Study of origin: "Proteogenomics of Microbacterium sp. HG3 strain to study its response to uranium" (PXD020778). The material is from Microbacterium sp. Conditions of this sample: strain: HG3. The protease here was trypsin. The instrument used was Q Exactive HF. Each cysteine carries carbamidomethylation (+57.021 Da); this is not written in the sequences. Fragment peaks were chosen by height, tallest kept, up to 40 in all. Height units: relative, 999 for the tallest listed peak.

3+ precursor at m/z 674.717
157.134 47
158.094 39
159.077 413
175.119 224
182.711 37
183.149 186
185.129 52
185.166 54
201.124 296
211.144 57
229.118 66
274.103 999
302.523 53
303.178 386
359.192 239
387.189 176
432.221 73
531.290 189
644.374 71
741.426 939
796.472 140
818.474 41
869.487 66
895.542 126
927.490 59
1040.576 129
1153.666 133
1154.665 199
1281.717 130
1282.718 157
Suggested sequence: SADIVGIRDLLQPLVEQR
Confidence: very high
PTMs: none
Formula: C88H152N26O28
Share of listed intensity explained: 87%
Cleavages seen: 12 of 17
From protein: Amino-acid N-acetyltransferase (NMQ05_15685, A0ACD4B4W9)
Observed mass: 2021.129 Da
Order not shown by the fragments: S1-A2, V5-D9
Peak annotations: b3 274.103, y6 741.426, b2 159.077, y2 303.178, int DI-CO 201.124, a4 359.192, y1 175.119, y4 531.290, int PL-CO 183.149, b4 387.189, b12 isotope 1282.718, b11 1153.666, b12 1281.717, b10 1040.576, y3 432.221, y5 644.374, y7 869.487, int DI 229.118, b9 927.490, int PL 211.144, y1-NH3 158.094